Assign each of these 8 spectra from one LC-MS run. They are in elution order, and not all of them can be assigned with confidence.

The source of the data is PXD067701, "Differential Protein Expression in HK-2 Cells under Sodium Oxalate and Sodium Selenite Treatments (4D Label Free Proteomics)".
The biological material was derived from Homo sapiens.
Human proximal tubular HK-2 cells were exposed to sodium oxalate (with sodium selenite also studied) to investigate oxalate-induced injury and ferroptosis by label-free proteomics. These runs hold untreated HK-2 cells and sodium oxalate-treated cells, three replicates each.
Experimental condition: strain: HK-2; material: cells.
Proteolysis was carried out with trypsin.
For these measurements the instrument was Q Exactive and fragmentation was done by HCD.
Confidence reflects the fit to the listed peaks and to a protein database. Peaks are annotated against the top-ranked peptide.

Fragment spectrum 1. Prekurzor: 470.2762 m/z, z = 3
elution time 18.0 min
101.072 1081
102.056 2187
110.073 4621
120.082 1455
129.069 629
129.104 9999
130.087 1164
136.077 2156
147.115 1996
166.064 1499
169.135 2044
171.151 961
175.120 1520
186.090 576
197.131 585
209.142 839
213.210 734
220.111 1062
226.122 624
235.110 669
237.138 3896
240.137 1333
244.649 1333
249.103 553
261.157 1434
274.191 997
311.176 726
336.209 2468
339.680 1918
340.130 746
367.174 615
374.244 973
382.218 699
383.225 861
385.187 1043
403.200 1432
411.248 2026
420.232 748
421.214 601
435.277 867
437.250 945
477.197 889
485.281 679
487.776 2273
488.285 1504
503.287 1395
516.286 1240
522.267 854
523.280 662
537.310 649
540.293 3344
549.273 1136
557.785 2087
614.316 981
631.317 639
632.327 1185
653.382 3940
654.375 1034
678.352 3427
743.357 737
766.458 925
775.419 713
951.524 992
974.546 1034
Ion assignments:
129.104	y1-H2O
110.073	imm(H)
237.138	b2
678.352	y6
336.209	b3
487.776	y9(2+)
102.056	imm(E)
147.115	y1
339.680	y6(2+)
120.082	imm(F)
130.087	y1-NH3
974.546	y9
437.250	y12(3+)
435.277	b4
209.142	a2
537.310	y10(2+)
Peptide candidates:
1. VHVVPAKPEGTFK (0.85)
Modified residues: none; Formula: C66H105N17O17; Matched intensity: 42%; Bonds covered: 6 of 12; Neutral mass: 1407.807 Da; Order not shown by the fragments: P5-K7, P8-F12

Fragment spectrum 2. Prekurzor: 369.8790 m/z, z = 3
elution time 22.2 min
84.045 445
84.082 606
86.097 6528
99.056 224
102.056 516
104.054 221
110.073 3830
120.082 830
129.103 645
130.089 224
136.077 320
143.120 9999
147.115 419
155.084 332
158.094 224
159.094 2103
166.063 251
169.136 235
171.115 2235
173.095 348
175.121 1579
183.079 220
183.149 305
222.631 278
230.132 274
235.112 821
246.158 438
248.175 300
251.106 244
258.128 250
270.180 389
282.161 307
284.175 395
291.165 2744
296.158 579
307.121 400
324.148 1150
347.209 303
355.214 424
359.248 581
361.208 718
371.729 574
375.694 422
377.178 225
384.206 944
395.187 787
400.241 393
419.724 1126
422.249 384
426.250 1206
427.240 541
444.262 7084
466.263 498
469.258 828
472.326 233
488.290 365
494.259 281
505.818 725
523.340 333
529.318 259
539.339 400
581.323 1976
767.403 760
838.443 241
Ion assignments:
143.120	a2
444.262	y4
86.097	imm(L/I)
110.073	imm(H)
291.165	y5(2+)
171.115	b2
159.094	imm(W)
581.323	y5
175.121	y1
426.250	y4-H2O
324.148	int. WH
419.724	y7(2+)
384.206	y6(2+)
469.258	y8(2+)
395.187	int. AWH
767.403	y6
427.240	y4-NH3
246.158	y2
375.694	y6-NH3(2+)
173.095	int. TA
155.084	int. TA-H2O
282.161	y5-H2O(2+)
347.209	y3
494.259	int. VAWH
230.132	int. AW-CO
258.128	int. AW
838.443	y7
158.094	y1-NH3
Peptide candidates:
1. GIVAWHPTAR (0.99)
Modified residues: none; Formula: C51H78N16O12; Matched intensity: 77%; Bonds covered: 8 of 9; Neutral mass: 1106.615 Da; Order not shown by the fragments: G1-I2

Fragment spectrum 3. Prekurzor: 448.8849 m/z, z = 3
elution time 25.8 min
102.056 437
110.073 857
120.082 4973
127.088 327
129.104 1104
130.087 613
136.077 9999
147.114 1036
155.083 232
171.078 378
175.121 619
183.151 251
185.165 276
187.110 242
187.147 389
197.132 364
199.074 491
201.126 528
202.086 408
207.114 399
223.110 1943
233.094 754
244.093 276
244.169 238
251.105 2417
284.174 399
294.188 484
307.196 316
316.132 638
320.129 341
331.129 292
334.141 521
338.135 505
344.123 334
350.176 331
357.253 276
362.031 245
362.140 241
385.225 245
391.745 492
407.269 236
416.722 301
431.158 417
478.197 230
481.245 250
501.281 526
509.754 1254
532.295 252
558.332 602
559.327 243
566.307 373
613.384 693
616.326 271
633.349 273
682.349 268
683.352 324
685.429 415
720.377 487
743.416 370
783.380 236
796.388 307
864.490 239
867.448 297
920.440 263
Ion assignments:
120.082	imm(F)
129.104	y1-H2O
147.114	y1
110.073	imm(H)
130.087	y1-NH3
720.377	y6
102.056	imm(E)
207.114	a2
284.174	y2
350.176	int. TFT
867.448	y7
331.129	int. SNE
633.349	y5
532.295	y4
385.225	y3
478.197	b4
Peptide candidates:
1. FSNEFSTFTHK (0.90)
Modified residues: none; Formula: C62H85N15O19; Matched intensity: 28%; Bonds covered: 7 of 10; Neutral mass: 1343.633 Da; Order not shown by the fragments: F1-E4

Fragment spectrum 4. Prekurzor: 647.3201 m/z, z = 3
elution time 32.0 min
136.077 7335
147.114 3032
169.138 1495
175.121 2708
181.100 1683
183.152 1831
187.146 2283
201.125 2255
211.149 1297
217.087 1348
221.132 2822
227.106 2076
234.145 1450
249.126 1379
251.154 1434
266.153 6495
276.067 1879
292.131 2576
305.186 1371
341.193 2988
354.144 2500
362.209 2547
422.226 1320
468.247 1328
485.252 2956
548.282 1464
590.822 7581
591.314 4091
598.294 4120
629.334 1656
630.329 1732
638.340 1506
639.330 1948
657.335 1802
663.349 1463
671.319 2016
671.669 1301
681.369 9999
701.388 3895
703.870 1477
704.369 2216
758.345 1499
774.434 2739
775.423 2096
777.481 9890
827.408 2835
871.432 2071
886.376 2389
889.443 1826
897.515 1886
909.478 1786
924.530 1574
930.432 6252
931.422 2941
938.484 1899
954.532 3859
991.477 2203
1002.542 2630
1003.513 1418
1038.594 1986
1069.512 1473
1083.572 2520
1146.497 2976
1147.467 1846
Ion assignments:
681.369	y6
136.077	imm(Y)
147.114	y1
341.193	y6(2+)
1146.497	b9
485.252	y4
871.432	b7
909.478	y8
758.345	b6
1069.512	y9
663.349	y6-H2O
Peptide candidates:
1. YPHLC(cam)SIC(cam)DLPVHSNK (0.55)
Neutral mass: 1938.938 Da

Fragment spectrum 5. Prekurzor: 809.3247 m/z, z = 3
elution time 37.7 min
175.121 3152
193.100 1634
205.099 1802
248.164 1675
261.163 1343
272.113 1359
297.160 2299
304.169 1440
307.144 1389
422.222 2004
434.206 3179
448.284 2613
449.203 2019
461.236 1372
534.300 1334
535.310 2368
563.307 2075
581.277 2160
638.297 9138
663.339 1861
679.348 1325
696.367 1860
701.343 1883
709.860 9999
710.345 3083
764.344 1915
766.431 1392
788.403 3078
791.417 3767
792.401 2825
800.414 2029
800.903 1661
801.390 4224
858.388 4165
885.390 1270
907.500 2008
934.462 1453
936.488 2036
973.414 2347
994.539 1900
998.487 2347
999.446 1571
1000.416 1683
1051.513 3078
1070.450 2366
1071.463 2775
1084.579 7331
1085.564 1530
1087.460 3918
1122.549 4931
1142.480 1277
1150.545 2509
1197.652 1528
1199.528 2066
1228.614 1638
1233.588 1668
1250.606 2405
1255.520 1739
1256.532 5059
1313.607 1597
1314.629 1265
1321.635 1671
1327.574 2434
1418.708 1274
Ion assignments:
638.297	y6
858.388	y8
1087.460	y10
434.206	y4
175.121	y1
973.414	y9
581.277	y5
Peptide candidates:
1. GGGYGGYDDYNGYNDGYGFGSDR (0.90)
Modified residues: none; Formula: C105H132N28O40; Matched intensity: 18%; Bonds covered: 7 of 22; Neutral mass: 2424.952 Da; Order not shown by the fragments: G1-Y13, G16-Y17, G20-D22

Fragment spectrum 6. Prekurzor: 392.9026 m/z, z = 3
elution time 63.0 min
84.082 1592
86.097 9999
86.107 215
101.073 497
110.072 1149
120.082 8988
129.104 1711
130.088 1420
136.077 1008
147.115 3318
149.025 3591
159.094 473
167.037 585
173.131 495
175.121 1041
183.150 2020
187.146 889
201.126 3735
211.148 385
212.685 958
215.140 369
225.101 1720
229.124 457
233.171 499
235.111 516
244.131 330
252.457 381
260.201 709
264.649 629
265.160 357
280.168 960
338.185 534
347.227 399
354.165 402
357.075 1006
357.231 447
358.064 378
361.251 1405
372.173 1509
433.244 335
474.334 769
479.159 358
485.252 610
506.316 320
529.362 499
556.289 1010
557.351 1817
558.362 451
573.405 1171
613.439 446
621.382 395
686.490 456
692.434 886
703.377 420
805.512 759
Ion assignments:
86.097	imm(L/I)
120.082	imm(F)
147.115	y1
225.101	int. SH
129.104	y1-H2O
84.082	imm(K-NH3)
372.173	b3
130.088	y1-NH3
361.251	y3
110.072	imm(H)
556.289	b5
187.146	int. LT-CO
692.434	y6
474.334	y4
805.512	y7
260.201	y2
485.252	b4
338.185	int. SHI
235.111	b2
703.377	b6
354.165	b3-H2O
215.140	int. LT
506.316	y9-H2O(2+)
Peptide candidates:
1. FSHIAFLTIK (0.99)
Modified residues: none; Formula: C58H89N13O13; Matched intensity: 60%; Bonds covered: 8 of 9; Neutral mass: 1175.686 Da; Order not shown by the fragments: F1-S2

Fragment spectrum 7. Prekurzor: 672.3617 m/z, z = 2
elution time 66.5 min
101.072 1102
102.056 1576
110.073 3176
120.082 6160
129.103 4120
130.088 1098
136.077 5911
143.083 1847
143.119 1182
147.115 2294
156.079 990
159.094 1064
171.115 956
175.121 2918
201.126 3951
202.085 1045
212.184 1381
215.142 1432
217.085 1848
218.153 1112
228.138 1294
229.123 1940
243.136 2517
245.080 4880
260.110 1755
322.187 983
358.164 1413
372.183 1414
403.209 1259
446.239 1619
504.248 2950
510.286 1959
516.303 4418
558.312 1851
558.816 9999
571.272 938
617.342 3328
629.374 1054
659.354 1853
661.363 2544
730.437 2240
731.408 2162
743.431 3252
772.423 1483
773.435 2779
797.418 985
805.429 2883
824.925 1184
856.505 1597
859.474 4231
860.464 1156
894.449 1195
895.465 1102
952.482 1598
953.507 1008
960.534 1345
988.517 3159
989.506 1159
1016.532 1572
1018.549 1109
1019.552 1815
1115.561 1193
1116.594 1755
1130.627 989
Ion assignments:
516.303	y4
743.431	y6
175.121	y1
143.083	b2
856.505	y7
1016.532	y8
629.374	y5
Peptide candidates:
1. AAANC(cam)INIPLMR (0.90)
Modified residues: carbamidomethylation on C5; Formula: C56H98N18O16S2; Matched intensity: 12%; Bonds covered: 7 of 11; Neutral mass: 1342.709 Da; Order not shown by the fragments: A3-N4, P9-M11

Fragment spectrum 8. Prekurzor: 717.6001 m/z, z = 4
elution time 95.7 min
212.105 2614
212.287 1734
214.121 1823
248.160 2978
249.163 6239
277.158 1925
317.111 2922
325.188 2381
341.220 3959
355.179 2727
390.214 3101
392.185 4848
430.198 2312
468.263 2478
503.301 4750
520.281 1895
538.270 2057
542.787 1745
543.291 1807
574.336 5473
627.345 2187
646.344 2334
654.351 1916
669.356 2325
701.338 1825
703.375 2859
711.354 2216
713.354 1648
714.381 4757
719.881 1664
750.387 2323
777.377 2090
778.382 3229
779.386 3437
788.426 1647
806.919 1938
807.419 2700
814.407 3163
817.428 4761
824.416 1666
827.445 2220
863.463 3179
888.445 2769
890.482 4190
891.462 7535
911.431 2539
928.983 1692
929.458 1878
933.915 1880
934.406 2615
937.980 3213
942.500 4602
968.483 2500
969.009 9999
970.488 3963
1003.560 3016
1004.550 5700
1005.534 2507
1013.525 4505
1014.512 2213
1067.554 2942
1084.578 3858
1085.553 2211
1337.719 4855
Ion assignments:
574.336	y5
817.428	y7
503.301	y4
390.214	y3
703.375	y6
888.445	y8
355.179	b3
911.431	b8
468.263	b4
711.354	b6
654.351	b5
933.915	b17(2+)
Peptide candidates:
1. PAWLWGAEMGANEHGVC(cam)IANEAINTR (0.90)
Modified residues: carbamidomethylation on C17; Formula: C124H187N37O38S2; Matched intensity: 19%; Bonds covered: 12 of 25; Neutral mass: 2866.371 Da; Order not shown by the fragments: P1-W3, A7-E8, M9-C17, N24-R26